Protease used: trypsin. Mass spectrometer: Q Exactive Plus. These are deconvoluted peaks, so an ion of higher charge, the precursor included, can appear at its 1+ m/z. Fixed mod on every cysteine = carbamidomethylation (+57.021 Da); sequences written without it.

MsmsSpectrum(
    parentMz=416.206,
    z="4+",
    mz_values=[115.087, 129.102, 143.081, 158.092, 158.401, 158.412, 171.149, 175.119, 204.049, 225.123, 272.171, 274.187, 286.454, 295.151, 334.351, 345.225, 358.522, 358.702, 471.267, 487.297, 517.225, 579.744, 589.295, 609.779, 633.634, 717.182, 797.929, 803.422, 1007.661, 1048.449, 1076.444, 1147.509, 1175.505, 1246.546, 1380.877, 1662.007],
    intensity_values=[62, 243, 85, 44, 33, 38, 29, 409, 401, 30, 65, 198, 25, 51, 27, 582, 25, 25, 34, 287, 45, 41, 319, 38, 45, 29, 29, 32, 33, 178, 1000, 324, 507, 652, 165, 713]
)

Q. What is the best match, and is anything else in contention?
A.
- KGSEDNCREVAAAVR - near certain

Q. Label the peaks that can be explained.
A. b9+ at 1076.444 | b11+ at 1246.546 | y3+ at 345.225 | b10+ at 1175.505 | y1+ at 175.119 | a10+ at 1147.509 | y5+ at 487.297 | y2+ at 274.187 | a9+ at 1048.449 | internal AA at 143.081 | internal AA-CO at 115.087 | b5+ at 517.225 | y1-NH3+ at 158.092 | b10-NH3++ at 579.744

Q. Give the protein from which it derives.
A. Probable phosphatase YcdX (ycdX, P75914), residues 167 to 181.

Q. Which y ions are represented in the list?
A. y1, y2, y3 and y5.

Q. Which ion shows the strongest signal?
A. The peak at m/z 1076.444 is b9+: the first 9 residues (KGSEDNCRE), charge 1+.